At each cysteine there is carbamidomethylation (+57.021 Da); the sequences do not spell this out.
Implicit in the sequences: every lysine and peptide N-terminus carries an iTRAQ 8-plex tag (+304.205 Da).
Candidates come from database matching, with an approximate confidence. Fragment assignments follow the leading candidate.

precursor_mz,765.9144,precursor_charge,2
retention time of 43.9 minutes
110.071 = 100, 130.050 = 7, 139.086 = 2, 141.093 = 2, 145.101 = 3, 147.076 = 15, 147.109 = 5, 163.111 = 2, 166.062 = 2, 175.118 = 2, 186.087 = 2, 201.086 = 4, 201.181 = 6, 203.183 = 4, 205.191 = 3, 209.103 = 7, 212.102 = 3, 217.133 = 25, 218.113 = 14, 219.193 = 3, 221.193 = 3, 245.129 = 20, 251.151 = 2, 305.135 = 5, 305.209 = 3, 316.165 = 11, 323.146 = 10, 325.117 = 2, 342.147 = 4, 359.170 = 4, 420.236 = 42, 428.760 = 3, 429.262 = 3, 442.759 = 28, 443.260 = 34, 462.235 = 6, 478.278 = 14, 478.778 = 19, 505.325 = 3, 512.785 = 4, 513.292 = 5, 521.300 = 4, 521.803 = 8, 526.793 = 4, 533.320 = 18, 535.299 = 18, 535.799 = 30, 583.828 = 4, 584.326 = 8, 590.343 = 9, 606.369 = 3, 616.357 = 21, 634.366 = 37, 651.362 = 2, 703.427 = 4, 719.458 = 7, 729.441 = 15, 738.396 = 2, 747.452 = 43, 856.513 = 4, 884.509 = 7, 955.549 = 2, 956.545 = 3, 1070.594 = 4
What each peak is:
* 147.076 = y1 +Q
* 218.113 = y2 +A
* 462.235 = y4 +PF
* 420.236 = b1 +D
* 533.320 = b2 +I
* 634.366 = b3 +T
* 747.452 = b4 +I
* 884.509 = b5 +H
* 442.759 = b5^2
* 955.549 = b6 +A
* 478.278 = b6^2
* 535.299 = b7^2 +N
* 583.828 = b8^2 +P
* 130.050 = y1-NH3
* 201.086 = y2-NH3
* 616.357 = b3-H2O
* 729.441 = b4-H2O
* 526.793 = b7-NH3^2
* 505.325 = a2
* 606.369 = a3
* 719.458 = a4
* 856.513 = a5
* 186.087 = int AN
* 209.103 = int HA
* 212.102 = int NP
* 217.133 = int PF-CO
* 245.129 = int PF
* 251.151 = int IH
* 316.165 = int PFA
* 323.146 = int HAN
* 359.170 = int NPF
* 110.071 = imm. H
* 305.209 = cleaved tag
Sequence: DITIHANPFAQ
Certainty: 99%
Formula: C62[13C]7H107N18[15N]O20
Calculated monoisotopic mass: 1529.8145 Da
Precursor mass error: -0.2 ppm
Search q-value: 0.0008

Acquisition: The sample was prepared from Capra hircus. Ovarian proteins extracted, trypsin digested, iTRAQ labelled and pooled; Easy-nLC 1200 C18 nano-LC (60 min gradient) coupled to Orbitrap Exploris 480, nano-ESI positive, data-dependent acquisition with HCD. Experimental condition: strain: Anhui white goat; material: ovary; itraq mix: prepubertal and pubertal ovaries. Proteolysis was carried out with trypsin.